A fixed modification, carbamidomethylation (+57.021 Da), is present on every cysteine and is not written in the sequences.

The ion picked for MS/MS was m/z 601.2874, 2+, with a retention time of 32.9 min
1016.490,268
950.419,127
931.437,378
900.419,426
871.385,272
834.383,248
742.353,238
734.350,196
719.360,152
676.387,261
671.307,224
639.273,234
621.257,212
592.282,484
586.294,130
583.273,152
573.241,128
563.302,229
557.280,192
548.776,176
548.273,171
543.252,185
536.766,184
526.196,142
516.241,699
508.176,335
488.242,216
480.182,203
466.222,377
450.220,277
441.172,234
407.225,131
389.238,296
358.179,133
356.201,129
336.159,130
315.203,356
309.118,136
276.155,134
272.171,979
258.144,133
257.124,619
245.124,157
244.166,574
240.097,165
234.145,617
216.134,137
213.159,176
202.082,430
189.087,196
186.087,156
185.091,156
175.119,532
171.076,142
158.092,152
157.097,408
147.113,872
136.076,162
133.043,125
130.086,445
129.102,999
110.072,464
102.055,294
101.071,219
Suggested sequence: ESN(deam)GHLISESK [95%]
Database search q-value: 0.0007
Matched peaks: 102.06 [a1] | 110.07 [immonium H] | 129.10 [y1-18] | 130.09 [y1-17] | 147.11 [y1] | 189.09 [a2] | 216.13 [y2-18] | 234.15 [y2] | 407.23 [y7^2] | 450.22 [y4] | 508.18 [b5-18] | 536.77 [y10^2] | 563.30 [y5] | 592.28 [p-18^2] | 621.26 [b6-18] | 639.27 [b6] | 676.39 [y6] | 734.35 [b7-18] | 950.42 [b9-18]

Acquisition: Biological source: Mus musculus. Recorded for this sample: genotype: wild type; material: skeletal muscle; extract: integral membrane fraction (carbonate-extracted); time: adult. Proteins were subjected to digestion with trypsin.